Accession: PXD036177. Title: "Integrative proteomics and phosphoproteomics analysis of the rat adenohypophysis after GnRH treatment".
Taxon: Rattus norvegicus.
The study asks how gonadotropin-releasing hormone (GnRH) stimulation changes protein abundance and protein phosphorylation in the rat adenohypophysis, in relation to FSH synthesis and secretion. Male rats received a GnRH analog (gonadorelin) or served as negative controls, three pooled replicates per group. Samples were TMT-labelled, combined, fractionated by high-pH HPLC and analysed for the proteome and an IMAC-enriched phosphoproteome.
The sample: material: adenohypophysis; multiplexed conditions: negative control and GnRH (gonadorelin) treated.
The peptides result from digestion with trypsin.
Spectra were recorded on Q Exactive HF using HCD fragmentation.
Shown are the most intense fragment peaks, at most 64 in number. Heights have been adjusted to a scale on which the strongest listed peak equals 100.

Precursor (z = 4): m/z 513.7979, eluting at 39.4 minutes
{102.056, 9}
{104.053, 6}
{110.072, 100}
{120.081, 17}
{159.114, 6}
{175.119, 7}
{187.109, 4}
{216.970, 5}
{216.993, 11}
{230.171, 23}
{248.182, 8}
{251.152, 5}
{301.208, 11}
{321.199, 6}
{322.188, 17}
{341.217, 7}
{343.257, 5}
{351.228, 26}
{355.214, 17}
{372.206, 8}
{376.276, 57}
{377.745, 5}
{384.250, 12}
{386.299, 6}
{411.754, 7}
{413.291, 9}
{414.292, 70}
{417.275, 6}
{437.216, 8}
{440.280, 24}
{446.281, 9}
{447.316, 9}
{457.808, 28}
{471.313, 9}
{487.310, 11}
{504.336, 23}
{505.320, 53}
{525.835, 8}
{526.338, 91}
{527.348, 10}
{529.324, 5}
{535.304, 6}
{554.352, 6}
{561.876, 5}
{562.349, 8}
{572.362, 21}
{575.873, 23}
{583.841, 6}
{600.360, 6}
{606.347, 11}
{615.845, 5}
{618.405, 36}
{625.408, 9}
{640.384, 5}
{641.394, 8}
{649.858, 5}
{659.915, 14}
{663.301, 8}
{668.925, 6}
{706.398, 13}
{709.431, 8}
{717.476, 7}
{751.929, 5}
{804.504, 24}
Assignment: (+229.16)-AGLTHLITM(+15.99)DLHQK(+229.16)
Confidence: 60%
Also possible: (+229.16)-AGLTHIITM(+15.99)DLHQK(+229.16) (35%)
Peak assignments (best match): 104.05 [imm M] | 110.07 [imm H] | 230.17 [tag ion] | 301.21 [b(1)] | 321.20 [y(3) 2+] | 355.21 [b(5) 2+] | 376.28 [y(1)] | 377.75 [y(4) 2+] | 411.75 [b(6) 2+] | 471.31 [b(3)] | 487.31 [y(2)-NH3] | 504.34 [y(2)] | 554.35 [b(4)-H2O] | 572.36 [b(4)] | 583.84 [y(8)-CH4SO 2+] | 615.85 [y(8) 2+] | 641.39 [y(3)] | 649.86 [b(10) 2+] | 706.40 [b(11) 2+] | 709.43 [b(5)] | 804.50 [b(6)-H2O]